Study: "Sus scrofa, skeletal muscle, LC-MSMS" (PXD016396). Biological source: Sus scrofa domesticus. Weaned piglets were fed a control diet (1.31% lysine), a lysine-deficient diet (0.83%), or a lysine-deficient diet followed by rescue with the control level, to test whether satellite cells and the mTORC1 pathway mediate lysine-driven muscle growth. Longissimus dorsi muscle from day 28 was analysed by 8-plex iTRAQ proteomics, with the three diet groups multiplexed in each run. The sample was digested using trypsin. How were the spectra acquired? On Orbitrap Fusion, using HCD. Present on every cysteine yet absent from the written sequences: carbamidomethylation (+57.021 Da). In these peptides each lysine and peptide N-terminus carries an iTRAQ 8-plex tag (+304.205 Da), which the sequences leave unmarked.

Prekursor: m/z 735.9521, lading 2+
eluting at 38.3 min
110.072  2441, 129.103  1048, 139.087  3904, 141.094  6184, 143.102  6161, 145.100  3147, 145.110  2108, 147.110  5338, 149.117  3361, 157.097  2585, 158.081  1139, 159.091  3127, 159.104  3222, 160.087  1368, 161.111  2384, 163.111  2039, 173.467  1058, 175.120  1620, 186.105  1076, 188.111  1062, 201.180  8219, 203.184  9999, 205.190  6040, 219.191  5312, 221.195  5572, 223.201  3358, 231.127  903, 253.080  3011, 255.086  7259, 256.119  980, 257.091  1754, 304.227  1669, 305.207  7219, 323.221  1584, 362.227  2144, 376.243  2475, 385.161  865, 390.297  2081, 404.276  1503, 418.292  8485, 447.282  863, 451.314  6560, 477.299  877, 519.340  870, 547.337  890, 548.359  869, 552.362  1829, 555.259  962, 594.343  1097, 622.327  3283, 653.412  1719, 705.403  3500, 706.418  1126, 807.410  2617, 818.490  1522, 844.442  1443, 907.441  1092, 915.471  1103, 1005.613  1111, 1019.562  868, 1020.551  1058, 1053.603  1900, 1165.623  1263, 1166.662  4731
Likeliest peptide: ITGEITTK (near certain)
Modified residues: only the fixed ones
Formula: C51[13C]14H115N15[15N]2O20
Precursor error: -1.2 ppm
Bonds covered: 6 of 7
Precursor neutral mass: 1469.890 Da
Ion assignments:
110.072  2441 ?, 129.103  1048 ?, 139.087  3904 ?, 141.094  6184 ?, 143.102  6161 ?, 145.100  3147 ?, 145.110  2108 ?, 147.110  5338 ?, 149.117  3361 ?, 157.097  2585 ?, 158.081  1139 ?, 159.091  3127 ?, 159.104  3222 ?, 160.087  1368 ?, 161.111  2384 ?, 163.111  2039 ?, 173.467  1058 ?, 175.120  1620 ?, 186.105  1076 ?, 188.111  1062 ?, 201.180  8219 ?, 203.184  9999 ?, 205.190  6040 ?, 219.191  5312 ?, 221.195  5572 ?, 223.201  3358 ?, 231.127  903 ?, 253.080  3011 ?, 255.086  7259 ?, 256.119  980 ?, 257.091  1754 ?, 304.227  1669 ?, 305.207  7219 ?, 323.221  1584 ?, 362.227  2144 ?, 376.243  2475 ?, 385.161  865 ?, 390.297  2081 a1, 404.276  1503 ?, 418.292  8485 b1, 447.282  863 ?, 451.314  6560 y1, 477.299  877 ?, 519.340  870 b2, 547.337  890 ?, 548.359  869 a3, 552.362  1829 y2, 555.259  962 ?, 594.343  1097 ?, 622.327  3283 ?, 653.412  1719 y3, 705.403  3500 b4, 706.418  1126 ?, 807.410  2617 ?, 818.490  1522 b5, 844.442  1443 ?, 907.441  1092 ?, 915.471  1103 ?, 1005.613  1111 ?, 1019.562  868 ?, 1020.551  1058 ?, 1053.603  1900 y7, 1165.623  1263 ?, 1166.662  4731 ?